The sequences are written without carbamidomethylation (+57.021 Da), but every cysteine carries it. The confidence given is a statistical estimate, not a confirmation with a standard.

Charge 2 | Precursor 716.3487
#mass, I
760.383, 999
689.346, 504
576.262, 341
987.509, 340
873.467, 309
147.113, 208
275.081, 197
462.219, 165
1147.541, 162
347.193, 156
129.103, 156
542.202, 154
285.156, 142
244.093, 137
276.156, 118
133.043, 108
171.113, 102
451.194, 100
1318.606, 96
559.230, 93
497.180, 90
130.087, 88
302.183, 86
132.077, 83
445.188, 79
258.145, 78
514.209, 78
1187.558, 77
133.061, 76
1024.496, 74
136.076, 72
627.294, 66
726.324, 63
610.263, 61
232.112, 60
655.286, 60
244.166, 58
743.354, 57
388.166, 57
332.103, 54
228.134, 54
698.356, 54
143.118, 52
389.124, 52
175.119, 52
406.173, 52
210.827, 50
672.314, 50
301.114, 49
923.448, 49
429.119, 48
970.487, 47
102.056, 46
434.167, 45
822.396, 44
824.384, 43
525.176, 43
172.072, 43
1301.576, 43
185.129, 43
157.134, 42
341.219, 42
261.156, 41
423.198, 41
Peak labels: 147.113 is y1 +K; 276.156 is y2 +E; 347.193 is y3 +A; 462.219 is y4 +D; 576.262 is y5 +N; 689.346 is y6 +L; 760.383 is y7 +A; 873.467 is y8 +L; 987.509 is y9 +N; 1147.541 is y10 +C; 1318.606 is y12 +GN; 171.113 is b2 +LG; 285.156 is b3 +N; 445.188 is b4 +C; 559.230 is b5 +N; 672.314 is b6 +L; 743.354 is b7 +A; 970.487 is b9 +LN; 129.103 is y1-H2O; 130.087 is y1-NH3; 258.145 is y2-H2O; 1301.576 is y12-NH3; 542.202 is b5-NH3; 655.286 is b6-NH3; 726.324 is b7-NH3; 143.118 is a2; 157.134 is int(LA-CO); 172.072 is int(GN); 185.129 is int(LA); 228.134 is int(NL); 275.081 is int(NC); 301.114 is int(NDA); 332.103 is int(GNC); 388.166 is int(CNL); 389.124 is int(NCN); 102.056 is immonium E; 133.043 is immonium C(cam)
Candidate: LGNCNLALNDAEK
Posterior probability: 99%
Molecular formula: C58H98N18O22S
Share of listed intensity explained: 76%
Bond coverage: 12 of 12
Observed mass: 1430.683 Da
Cleavage: one end was not made by the enzyme
Order taken from the database: none

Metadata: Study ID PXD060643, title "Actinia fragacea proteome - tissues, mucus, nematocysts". Organism: Actinia fragacea. Proteolysis was carried out with trypsin. How were the spectra acquired? On Q Exactive HF, using HCD.